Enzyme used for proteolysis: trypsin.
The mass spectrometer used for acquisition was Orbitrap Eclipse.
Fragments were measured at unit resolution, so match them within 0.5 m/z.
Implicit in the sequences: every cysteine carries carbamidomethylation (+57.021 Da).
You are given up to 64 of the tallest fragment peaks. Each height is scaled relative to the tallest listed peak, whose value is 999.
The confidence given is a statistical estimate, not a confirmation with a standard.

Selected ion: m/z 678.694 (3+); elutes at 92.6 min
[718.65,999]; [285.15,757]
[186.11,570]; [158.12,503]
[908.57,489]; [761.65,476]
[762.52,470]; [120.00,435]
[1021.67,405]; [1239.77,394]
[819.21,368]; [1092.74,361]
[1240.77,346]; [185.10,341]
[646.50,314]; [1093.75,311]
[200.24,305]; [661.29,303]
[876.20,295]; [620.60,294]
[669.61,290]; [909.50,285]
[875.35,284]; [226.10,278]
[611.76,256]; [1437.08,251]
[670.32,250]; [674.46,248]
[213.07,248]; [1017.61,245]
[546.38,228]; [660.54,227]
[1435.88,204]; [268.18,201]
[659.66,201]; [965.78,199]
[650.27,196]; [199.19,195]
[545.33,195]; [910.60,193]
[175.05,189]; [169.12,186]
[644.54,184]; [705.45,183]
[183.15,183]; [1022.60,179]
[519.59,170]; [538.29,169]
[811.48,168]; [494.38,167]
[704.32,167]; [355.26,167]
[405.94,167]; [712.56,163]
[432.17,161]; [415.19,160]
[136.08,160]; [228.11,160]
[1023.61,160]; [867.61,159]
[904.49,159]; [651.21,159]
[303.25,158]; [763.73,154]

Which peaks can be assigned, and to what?
158.12 a2 | 169.12 b2-NH3 | 186.11 b2 | 268.18 b3-NH3 | 285.15 b3 | 303.25 y2 | 494.38 b5-H2O | 620.60 y10++ | 646.50 y5 | 670.32 y11++ | 718.65 y12++ | 761.65 y6 | 819.21 y14++ | 908.57 y7 | 909.50 y7 iso1 | 1021.67 y8 | 1022.60 y8 iso1 | 1092.74 y9 | 1093.75 y9 iso1 | 1239.77 y10 | 1240.77 y10 iso1 | 1435.88 y12

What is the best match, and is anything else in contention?
* NAVLNSPVFALFDVDEKR, 99%

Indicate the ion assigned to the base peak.
That's y12++ at m/z 718.65, in other words the last 12 residues (PVFALFDVDEKR), charge 2+.

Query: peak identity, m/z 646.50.
That's y5 at m/z 646.50, in other words the last 5 residues (VDEKR), charge 1+.

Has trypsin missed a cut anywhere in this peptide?
The missed-cleavage count is 1, with no cut after K17.